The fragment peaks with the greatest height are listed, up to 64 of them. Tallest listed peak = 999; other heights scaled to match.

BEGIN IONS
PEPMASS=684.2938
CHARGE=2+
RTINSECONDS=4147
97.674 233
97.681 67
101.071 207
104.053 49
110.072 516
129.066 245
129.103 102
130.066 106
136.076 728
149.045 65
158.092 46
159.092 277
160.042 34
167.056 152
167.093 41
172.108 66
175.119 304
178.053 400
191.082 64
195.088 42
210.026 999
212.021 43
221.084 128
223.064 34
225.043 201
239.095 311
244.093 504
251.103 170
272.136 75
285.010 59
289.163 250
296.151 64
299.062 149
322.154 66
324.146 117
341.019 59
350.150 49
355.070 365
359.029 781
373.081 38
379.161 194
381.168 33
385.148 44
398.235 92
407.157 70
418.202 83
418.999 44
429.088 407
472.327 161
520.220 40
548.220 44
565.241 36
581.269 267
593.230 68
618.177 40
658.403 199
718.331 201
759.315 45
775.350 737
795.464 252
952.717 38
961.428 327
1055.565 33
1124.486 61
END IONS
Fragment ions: 175.12 [y1+ +R], 289.16 [y2+ +N], 418.20 [y3+ +E], 581.27 [y4+ +Y], 718.33 [y5+ +H], 775.35 [y6+ +G], 961.43 [y7+ +W], 1124.49 [y8+ +Y], 129.07 [b2+ +GA], 244.09 [b3+ +D], 407.16 [b4+ +Y], 593.23 [b5+ +W], 158.09 [y1-NH3+], 272.14 [y2-NH3+], 101.07 [a2+], 379.16 [a4+], 565.24 [a5+], 167.09 [int. GH-CO], 195.09 [int. GH], 322.15 [int. YW-CO], 350.15 [int. YW], 381.17 [int. WGH], 110.07 [imm. H], 136.08 [imm. Y], 159.09 [imm. W]
Sequence: GADYWGHYENR
How sure: 99%
Error: +2.9 ppm | Intensity explained: 46% | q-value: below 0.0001 | Organism: Leishmania tarentolae | Residues the ladder does not order: G1-A2

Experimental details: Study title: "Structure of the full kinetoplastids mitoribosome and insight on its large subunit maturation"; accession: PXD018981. The study's record names Leishmania tarentolae and Trypanosoma cruzi cruzi. The protein sample was treated with trypsin for digestion. For these measurements the instrument was Q Exactive and fragmentation was done by HCD.